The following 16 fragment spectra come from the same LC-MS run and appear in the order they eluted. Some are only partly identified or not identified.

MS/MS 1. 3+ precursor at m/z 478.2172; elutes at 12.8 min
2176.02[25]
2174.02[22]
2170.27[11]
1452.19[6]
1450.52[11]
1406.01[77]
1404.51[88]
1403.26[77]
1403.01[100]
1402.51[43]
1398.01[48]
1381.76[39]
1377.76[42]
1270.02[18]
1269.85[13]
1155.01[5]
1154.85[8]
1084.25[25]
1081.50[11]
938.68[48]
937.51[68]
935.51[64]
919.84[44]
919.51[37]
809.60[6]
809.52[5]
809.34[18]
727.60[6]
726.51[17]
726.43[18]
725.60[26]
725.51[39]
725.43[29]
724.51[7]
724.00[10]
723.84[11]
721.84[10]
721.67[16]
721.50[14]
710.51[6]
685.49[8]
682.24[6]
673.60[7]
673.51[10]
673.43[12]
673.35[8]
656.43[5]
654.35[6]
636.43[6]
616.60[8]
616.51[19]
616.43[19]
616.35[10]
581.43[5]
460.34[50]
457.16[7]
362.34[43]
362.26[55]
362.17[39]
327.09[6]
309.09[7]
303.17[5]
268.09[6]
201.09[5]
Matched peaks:
* 303.17 = y2
* 616.43 = y5
* 309.09 = y5^2
* 673.43 = y6
* 1269.85 = y11
Leading candidate: YPHQM(+15.99)SGGQQQR (confidence 0.85); or another sequence or form (confidence 0.15)

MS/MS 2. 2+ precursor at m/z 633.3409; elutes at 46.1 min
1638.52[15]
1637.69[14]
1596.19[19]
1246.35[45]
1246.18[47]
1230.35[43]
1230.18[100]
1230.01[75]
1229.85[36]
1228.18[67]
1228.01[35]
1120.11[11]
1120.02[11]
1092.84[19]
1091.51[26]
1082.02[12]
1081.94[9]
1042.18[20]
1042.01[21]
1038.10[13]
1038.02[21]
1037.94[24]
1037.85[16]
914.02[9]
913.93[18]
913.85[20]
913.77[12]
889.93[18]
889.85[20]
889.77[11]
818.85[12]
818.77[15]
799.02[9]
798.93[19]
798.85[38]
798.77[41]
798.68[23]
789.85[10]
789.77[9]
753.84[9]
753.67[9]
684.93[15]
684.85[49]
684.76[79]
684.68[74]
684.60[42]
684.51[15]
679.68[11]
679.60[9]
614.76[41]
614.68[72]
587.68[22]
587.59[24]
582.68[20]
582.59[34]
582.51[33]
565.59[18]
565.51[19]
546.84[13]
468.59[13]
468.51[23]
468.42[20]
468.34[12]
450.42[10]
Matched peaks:
* 587.59 = y5
* 684.76 = y6
* 798.77 = y7
* 913.85 = y8
* 1042.01 = y9
* 468.51 = b4
* 582.59 = b5
* 679.68 = b6
* 889.85 = b8
* 1120.02 = b10
* 450.42 = b4-H2O
* 565.51 = b5-NH3
Leading candidate: (-17.03)-QLKDNPPITEK (confidence 0.90)

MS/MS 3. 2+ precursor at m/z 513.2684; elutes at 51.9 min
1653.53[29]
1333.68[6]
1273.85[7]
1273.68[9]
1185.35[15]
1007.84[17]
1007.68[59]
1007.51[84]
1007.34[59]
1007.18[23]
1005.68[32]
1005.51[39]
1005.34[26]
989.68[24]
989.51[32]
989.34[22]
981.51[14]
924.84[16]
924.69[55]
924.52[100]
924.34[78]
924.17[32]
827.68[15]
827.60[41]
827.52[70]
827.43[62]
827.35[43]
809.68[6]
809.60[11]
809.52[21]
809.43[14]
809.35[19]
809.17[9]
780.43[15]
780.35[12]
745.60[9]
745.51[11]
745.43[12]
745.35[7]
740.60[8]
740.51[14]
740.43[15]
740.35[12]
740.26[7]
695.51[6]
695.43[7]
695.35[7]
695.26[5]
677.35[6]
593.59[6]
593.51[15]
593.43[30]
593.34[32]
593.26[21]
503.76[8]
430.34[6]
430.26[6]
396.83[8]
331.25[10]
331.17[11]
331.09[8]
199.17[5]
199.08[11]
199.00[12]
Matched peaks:
* 331.17 = y3
* 430.26 = y4
* 593.34 = y5
* 740.43 = y6
* 827.52 = y7
* 924.52 = y8
* 199.00 = b2
* 695.35 = b6
* 809.52 = y7-H2O
* 677.35 = b6-H2O
Leading candidate: TPSFYVSPK (confidence 0.90)

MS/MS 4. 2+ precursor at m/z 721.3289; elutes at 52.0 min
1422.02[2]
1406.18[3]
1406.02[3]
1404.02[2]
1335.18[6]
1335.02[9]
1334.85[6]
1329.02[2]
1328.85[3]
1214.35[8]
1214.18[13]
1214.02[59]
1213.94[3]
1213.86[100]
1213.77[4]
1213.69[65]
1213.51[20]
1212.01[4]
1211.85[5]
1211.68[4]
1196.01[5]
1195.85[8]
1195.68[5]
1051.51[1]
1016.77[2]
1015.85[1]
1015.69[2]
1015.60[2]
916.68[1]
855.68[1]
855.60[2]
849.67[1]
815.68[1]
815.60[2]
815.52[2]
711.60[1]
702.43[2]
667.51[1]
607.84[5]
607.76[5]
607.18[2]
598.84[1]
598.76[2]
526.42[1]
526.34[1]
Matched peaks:
* 1015.69 = y8
* 1213.86 = y10
* 607.76 = y10^2
* 1328.85 = y11
* 916.68 = b8
* 1195.85 = y10-H2O
Leading candidate: LDPTC(+57.02)EVTTYDK (confidence 0.90)

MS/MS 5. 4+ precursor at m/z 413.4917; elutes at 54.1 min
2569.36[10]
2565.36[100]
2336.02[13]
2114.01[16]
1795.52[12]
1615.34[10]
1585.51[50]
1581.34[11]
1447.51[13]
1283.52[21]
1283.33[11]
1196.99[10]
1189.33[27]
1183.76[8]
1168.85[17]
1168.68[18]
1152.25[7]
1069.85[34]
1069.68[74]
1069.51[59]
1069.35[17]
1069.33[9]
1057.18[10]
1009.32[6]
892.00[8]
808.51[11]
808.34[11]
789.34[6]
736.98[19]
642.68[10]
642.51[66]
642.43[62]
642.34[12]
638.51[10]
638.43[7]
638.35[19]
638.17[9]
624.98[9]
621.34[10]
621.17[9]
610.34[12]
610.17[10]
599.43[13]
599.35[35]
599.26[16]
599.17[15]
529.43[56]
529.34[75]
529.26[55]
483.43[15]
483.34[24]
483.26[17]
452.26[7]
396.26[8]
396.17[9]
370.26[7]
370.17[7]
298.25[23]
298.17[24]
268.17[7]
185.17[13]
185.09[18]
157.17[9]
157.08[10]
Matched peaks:
* 1069.68 = y9
* 1168.68 = y10
* 370.17 = b3
* 483.34 = b4
* 452.26 = b8-H2O^2
Leading candidate: RVNLVNKPELGHFK (confidence 0.60); or another sequence or form (confidence 0.40)

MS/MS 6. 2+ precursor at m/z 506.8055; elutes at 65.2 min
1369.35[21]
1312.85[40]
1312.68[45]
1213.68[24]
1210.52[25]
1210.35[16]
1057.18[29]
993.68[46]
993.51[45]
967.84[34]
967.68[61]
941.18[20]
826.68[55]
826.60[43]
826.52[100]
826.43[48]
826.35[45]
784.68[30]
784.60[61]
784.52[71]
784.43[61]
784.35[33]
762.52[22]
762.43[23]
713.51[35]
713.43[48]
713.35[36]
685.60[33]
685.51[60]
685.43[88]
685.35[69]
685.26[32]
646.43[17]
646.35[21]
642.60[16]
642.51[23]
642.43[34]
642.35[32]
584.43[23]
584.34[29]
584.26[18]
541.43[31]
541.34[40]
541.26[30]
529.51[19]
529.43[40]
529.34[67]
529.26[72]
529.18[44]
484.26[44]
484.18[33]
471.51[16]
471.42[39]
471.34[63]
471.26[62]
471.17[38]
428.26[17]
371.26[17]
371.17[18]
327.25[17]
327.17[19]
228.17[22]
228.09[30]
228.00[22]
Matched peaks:
* 529.26 = y5
* 642.43 = y6
* 713.43 = y7
* 826.52 = y8
* 371.17 = b4
* 484.26 = b5
* 541.34 = b6
Leading candidate: SVIAIGPDLK (confidence 0.90)

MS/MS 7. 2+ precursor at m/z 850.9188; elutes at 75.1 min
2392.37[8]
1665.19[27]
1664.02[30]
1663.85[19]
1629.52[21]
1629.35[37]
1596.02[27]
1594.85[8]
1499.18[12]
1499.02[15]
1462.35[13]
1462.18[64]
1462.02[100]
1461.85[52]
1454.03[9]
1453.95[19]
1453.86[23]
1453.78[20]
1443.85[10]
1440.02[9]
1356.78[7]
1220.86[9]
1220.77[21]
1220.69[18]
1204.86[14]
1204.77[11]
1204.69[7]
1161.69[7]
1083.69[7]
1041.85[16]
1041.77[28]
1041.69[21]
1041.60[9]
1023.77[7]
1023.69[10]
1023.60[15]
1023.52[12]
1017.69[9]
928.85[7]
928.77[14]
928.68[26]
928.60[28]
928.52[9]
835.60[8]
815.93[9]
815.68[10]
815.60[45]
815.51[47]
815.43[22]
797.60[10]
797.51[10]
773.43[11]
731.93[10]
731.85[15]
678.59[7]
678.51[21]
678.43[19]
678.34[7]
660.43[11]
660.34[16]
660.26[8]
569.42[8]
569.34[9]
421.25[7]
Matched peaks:
* 678.51 = y6
* 815.51 = y7
* 928.60 = y8
* 1041.77 = y9
* 1204.86 = y10
* 1462.02 = y12
* 731.85 = y12^2
* 660.34 = b5
* 773.43 = b6
* 1023.60 = b8
* 1453.86 = b12
* 797.51 = y7-H2O
* 1023.77 = y9-H2O
* 1443.85 = y12-H2O
Leading candidate: (-17.03)-QQPC(+57.02)YLIHSTLETK (confidence 0.90)

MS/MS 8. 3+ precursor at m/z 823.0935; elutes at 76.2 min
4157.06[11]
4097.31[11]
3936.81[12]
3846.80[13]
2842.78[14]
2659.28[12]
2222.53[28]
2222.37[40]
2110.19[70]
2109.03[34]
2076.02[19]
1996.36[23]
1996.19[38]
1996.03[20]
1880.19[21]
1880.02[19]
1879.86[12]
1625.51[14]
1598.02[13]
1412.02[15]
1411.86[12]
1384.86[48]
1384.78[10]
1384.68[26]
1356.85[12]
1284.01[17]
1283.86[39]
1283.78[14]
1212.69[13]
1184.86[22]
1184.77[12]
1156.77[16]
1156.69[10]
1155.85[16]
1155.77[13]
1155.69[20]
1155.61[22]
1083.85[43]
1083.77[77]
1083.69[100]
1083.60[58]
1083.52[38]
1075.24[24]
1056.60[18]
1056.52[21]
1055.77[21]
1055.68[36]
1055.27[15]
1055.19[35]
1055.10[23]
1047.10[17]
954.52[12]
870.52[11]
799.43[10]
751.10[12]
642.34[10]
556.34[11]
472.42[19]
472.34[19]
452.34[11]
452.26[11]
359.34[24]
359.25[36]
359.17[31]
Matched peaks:
* 359.25 = y3
* 472.42 = y4
* 1083.69 = y10
* 1412.02 = y14
* 1598.02 = y16
* 556.34 = b5
* 799.43 = b7
* 870.52 = b8
* 1155.61 = b11
* 1212.69 = b12
* 1283.86 = b13
* 642.34 = b13^2
* 1384.86 = b14
* 1996.19 = b20
* 2109.03 = b21
* 1055.19 = b21^2
* 1880.02 = b19-NH3
* 1356.85 = a14
* 1184.77 = y11 or y23^2
Leading candidate: VEVVEENASVVGATPVSNDVLPSR (confidence 0.90)

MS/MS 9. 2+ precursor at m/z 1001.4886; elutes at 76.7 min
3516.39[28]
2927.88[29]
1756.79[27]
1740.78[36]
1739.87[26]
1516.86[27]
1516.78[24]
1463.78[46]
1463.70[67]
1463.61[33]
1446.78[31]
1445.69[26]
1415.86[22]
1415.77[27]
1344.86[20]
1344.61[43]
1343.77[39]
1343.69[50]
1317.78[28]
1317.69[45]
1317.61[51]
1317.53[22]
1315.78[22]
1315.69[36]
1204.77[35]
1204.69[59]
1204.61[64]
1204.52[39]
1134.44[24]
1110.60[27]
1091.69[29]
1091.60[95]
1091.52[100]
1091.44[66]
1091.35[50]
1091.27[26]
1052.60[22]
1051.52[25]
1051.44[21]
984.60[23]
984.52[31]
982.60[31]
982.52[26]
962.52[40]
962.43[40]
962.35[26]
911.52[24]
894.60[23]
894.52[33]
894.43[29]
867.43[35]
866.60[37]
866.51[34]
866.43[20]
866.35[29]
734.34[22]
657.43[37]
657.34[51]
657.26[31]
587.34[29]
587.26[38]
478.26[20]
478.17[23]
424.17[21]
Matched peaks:
* 424.17 = y3
* 587.26 = y4
* 734.34 = y5
* 962.43 = y7
* 1091.52 = y8
* 1204.61 = y9
* 1317.61 = y10
* 1445.69 = y11
* 911.52 = b8
* 1415.77 = b12
* 894.52 = b8-NH3
* 657.34 = a6
Leading candidate: NSLNQQLIENNFYYNK (confidence 0.90)

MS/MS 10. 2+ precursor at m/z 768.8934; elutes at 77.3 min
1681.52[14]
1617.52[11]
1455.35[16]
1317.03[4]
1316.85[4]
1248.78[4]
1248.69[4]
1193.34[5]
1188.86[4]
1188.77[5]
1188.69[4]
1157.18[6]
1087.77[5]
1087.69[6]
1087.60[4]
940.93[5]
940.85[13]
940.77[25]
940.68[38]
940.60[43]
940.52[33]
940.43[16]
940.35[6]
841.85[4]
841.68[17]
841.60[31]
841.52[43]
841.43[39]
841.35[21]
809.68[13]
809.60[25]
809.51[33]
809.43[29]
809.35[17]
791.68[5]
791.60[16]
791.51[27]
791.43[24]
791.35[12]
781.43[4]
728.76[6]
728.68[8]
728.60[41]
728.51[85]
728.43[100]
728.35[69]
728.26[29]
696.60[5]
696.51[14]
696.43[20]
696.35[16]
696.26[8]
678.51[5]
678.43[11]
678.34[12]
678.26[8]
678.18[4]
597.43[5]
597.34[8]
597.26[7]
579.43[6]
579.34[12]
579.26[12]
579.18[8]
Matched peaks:
* 728.43 = y7
* 841.52 = y8
* 940.60 = y9
* 1087.69 = y10
* 1188.77 = y11
* 1316.85 = y12
* 597.34 = b5
* 696.43 = b6
* 809.51 = b7
* 1248.78 = b11
* 579.26 = b5-H2O
* 678.34 = b6-H2O
* 791.51 = b7-H2O
* 781.43 = a7
Leading candidate: GYQTFVIPNDIGGR (confidence 0.99)

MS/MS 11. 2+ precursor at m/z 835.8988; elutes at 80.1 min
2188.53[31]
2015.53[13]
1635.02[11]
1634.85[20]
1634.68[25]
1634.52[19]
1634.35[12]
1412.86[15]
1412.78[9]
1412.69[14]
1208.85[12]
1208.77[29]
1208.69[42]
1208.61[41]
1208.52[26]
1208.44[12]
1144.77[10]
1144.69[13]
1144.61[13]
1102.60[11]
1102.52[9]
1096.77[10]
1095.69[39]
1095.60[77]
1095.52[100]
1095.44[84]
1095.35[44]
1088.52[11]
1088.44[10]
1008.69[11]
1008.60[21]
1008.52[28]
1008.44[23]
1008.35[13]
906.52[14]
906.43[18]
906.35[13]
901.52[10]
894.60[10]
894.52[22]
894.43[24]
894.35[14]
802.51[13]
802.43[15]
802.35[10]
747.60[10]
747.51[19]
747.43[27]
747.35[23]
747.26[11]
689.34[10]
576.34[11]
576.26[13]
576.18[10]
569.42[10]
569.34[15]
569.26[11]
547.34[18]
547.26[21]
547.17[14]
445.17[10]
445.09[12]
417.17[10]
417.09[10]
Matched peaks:
* 547.26 = y5
* 747.43 = y7
* 894.43 = y8
* 1008.52 = y9
* 1095.52 = y10
* 1208.69 = y11
* 1412.86 = y13
* 576.26 = b5
* 445.09 = b4-H2O
* 906.43 = b8-H2O
Leading candidate: EEGFISNFTVEGDVK (confidence 0.99)

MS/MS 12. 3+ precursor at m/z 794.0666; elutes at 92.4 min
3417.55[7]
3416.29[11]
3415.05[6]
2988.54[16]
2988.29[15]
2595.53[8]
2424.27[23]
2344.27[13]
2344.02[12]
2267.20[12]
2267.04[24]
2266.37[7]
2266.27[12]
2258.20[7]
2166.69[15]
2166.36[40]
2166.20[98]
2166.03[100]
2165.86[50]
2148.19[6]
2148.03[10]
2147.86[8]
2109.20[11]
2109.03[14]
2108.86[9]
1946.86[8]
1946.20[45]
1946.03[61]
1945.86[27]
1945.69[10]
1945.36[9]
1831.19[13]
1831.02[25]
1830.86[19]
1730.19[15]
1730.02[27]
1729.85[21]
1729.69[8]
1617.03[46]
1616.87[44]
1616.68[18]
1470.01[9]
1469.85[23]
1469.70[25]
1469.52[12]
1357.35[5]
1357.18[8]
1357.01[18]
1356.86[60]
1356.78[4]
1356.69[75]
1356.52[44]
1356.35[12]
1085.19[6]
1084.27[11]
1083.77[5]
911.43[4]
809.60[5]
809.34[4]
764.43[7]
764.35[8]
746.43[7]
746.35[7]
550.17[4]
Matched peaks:
* 1356.69 = y13
* 1469.70 = y14
* 1617.03 = y15
* 809.34 = y15^2
* 1730.02 = y16
* 1831.02 = y17
* 1946.03 = y18
* 2109.03 = y19
* 2166.03 = y20
* 1083.77 = y20^2
* 2267.04 = y21
* 550.17 = b5
* 764.35 = b7
* 911.43 = b8
* 2148.03 = y20-H2O
* 746.43 = b7-H2O
Leading candidate: LTGYDTLFLPGMDHSGISTQVK (confidence 0.90)

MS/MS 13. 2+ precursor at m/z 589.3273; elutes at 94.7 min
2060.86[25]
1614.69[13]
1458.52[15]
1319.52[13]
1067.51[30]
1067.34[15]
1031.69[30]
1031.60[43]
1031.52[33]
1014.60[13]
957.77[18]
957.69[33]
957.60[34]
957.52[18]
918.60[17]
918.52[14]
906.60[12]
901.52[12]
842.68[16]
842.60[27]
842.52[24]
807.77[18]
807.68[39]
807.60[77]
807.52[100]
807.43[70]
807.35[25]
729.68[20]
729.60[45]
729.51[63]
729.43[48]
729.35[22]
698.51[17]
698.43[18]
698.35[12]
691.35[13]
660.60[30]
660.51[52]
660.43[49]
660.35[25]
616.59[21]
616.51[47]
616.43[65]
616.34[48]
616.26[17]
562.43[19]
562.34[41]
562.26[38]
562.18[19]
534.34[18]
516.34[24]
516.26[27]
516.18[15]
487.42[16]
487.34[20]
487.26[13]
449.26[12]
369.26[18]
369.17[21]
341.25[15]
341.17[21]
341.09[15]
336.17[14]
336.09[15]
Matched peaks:
* 487.34 = y4
* 616.43 = y5
* 729.51 = y6
* 842.60 = y7
* 957.60 = y8
* 336.09 = b3
* 449.26 = b4
* 562.34 = b5
* 691.35 = b6
* 918.60 = b8
* 1031.60 = b9
* 901.52 = b8-NH3
* 1014.60 = b9-NH3
* 534.34 = a5
Leading candidate: GYDLLENIIK (confidence 0.90)

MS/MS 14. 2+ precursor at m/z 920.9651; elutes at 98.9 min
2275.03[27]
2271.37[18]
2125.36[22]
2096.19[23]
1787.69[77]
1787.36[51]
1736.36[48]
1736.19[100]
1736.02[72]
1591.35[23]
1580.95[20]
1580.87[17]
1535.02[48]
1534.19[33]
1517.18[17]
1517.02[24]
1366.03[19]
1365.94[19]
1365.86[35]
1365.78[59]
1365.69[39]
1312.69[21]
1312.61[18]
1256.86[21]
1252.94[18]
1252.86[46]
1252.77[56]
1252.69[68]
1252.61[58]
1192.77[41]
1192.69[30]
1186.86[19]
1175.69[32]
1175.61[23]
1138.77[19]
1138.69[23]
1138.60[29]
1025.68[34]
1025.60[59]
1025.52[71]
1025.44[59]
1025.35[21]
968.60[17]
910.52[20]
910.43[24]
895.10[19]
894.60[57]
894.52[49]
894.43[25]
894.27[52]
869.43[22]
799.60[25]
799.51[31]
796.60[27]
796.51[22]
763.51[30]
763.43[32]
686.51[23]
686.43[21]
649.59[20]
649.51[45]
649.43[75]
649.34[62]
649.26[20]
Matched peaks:
* 649.43 = y5
* 763.43 = y6
* 910.43 = y7
* 1025.52 = y8
* 1138.60 = y9
* 1252.69 = y10
* 1365.78 = y11
* 1192.77 = b10
* 1580.95 = b13
* 686.51 = b6-NH3
* 799.60 = b7-NH3
* 1175.61 = b10-NH3
Leading candidate: FTNILNLDFNPYQNK (confidence 0.90)

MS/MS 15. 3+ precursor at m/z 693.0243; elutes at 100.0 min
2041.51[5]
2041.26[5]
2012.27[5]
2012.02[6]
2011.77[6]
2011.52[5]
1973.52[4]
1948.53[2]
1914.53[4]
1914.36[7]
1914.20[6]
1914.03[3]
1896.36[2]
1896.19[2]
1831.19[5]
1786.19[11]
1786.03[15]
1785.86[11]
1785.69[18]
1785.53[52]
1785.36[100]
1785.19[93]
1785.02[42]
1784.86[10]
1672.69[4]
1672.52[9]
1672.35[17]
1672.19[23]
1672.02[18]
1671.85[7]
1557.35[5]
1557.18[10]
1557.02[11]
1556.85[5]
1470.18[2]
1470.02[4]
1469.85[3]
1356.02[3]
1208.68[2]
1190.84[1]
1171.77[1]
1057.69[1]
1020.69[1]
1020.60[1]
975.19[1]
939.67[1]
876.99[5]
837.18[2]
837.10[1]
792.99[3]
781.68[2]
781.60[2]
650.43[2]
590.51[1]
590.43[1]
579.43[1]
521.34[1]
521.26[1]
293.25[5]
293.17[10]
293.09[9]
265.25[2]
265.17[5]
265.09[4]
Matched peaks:
* 781.68 = y7
* 1057.69 = y9
* 1171.77 = y10
* 1356.02 = y12
* 1470.02 = y13
* 1557.02 = y14
* 1672.19 = y15
* 1785.36 = y16
* 1914.36 = y17
* 293.17 = b2
* 521.34 = b4
* 1020.60 = b9
* 265.17 = a2
Leading candidate: YELDSNAINYLAEIHALK (confidence 0.90)

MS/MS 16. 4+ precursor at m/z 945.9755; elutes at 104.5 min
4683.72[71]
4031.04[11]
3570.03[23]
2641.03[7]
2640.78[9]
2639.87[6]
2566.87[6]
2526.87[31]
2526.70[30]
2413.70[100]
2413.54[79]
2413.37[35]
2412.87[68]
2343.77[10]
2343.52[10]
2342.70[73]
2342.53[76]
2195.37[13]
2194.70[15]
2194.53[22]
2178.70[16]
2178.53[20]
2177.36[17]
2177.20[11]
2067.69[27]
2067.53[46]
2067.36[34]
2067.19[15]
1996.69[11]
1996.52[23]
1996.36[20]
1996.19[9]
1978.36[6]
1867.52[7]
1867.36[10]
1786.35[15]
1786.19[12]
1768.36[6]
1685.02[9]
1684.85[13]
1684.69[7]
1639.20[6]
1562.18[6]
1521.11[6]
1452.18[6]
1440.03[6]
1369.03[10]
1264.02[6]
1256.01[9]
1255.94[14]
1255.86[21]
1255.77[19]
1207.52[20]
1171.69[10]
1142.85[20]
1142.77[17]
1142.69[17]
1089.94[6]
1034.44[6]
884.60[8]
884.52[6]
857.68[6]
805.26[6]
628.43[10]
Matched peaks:
* 1639.20 = y13
* 1867.36 = y15
* 1996.36 = y16
* 2067.36 = y17
* 1034.44 = y17^2
* 2342.53 = y19
* 1171.69 = y19^2
* 2413.54 = y20
* 1207.52 = y20^2
* 805.26 = y20^3
* 2526.70 = y21
* 1264.02 = y21^2
* 857.68 = b7
* 1142.85 = b10
* 1255.86 = b11
* 628.43 = b11^2
* 1369.03 = b12
* 1440.03 = b13
* 1786.35 = b16
* 1978.36 = y16-H2O
* 2177.36 = y18-H2O
* 2178.53 = y18-H2O isotope
Leading candidate: KEENQIDVDALIAFQAEVEHEQELKDQEELLK (confidence 0.90)

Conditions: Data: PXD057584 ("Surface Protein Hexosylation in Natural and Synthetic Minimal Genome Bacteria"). The study's record names Mycoplasmoides genitalium G37 and Mycoplasma mycoides subsp. capri str. GM12. Sample conditions: strain: JCVI-Syn3A; material: membrane-enriched cell fraction; genotype: synthetic minimal genome; medium: SP4 medium with 3 mg/mL maltose; time: stationary phase; extract: trypsin/Lys-C digest, C18 cleanup. Protein digestion was performed with trypsin. Data acquired on LTQ Orbitrap Velos Pro. Fragment masses are of low resolution, good to about 0.5 m/z.